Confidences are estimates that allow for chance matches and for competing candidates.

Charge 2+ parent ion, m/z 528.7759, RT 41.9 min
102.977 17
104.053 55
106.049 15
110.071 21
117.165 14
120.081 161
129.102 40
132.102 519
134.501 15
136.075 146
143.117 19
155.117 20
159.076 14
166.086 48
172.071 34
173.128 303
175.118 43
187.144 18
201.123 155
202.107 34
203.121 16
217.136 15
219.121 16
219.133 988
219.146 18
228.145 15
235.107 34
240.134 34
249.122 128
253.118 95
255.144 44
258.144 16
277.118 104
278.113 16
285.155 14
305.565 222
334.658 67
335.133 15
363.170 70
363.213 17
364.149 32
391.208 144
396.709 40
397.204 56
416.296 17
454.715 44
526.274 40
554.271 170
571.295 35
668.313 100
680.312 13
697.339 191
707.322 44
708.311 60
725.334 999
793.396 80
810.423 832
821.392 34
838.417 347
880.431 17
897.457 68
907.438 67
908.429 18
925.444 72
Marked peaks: y_1 = 132.102; imm(Y) = 136.075; int NG = 172.071; y_2-H2O = 201.123; y_2 = 219.133; b_2 = 228.145; int AY = 235.107; int GIS-H2O = 240.134; int GIS = 258.144; int YN = 278.113; int NGI = 285.155; b_5++ = 334.658; int YNG = 335.133; b_6++ = 363.170; a_3 = 363.213; b_3 = 391.208; b_8-NH3++ = 454.715; a_4 = 526.274; b_4 = 554.271; b_5 = 668.313; a_6 = 697.339; b_6-H2O = 707.322; b_6-NH3 = 708.311; b_6 = 725.334; a_7 = 810.423; b_7-NH3 = 821.392; b_7 = 838.417; a_8 = 897.457; b_8-H2O = 907.438; b_8-NH3 = 908.429; b_8 = 925.444
Ranking:
1. RAYYNGISL, probability 99%
Mods: none
Chemical formula: C48H73N13O14
Monoisotopic mass: 1055.5400 Da
Precursor mass error: -2.6 ppm
Explained intensity: 75%
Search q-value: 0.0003
Observed mass: 1055.537 Da
Specificity: one end was not made by the enzyme

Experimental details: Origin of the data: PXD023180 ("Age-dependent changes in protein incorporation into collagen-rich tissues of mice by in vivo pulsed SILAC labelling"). The sample was prepared from Mus musculus. Recorded for this sample: treatment: pulsed SILAC heavy lysine diet. Proteolytic enzyme: trypsin. The method of fragmentation was HCD.